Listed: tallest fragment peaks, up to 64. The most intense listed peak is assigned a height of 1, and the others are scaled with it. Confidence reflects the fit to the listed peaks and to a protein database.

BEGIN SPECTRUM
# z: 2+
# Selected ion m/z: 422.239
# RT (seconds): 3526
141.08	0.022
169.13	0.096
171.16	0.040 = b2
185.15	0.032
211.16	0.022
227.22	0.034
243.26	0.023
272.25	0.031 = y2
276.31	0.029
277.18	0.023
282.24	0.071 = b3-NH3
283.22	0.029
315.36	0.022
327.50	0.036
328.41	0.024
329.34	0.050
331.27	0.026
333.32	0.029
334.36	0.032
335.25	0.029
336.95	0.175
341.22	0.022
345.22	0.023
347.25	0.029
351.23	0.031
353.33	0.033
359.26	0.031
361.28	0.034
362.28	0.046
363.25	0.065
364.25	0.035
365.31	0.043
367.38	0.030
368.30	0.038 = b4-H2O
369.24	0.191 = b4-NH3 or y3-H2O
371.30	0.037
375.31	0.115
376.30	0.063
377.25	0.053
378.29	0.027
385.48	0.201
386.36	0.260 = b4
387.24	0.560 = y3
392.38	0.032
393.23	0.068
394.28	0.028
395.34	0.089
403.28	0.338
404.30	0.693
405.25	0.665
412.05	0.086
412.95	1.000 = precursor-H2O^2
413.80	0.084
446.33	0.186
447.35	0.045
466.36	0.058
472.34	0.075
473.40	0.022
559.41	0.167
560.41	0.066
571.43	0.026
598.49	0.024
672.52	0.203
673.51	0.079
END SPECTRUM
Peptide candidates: {"GLKSADPR": "very likely, 85%"}
Elemental formula: C35H62N12O12; Calculated monoisotopic mass: 842.4610 Da; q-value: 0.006; Organism: Homo sapiens; Precursor neutral mass: 842.463 Da; Order not fixed by the main ion series: G1-L2, K3-S4, P7-R8

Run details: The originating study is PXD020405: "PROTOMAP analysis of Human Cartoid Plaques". The sample under study is from Homo sapiens. Experimental condition: material: carotid atherosclerotic plaque tissue; clinical group: carotid atherosclerosis; method: SDS-PAGE in-gel tryptic digest, label-free LC-MS/MS; fraction: gel band 15. Protein cleavage by trypsin. Note that fragmentation was by CID. Fragment m/z values are accurate only to about 0.5.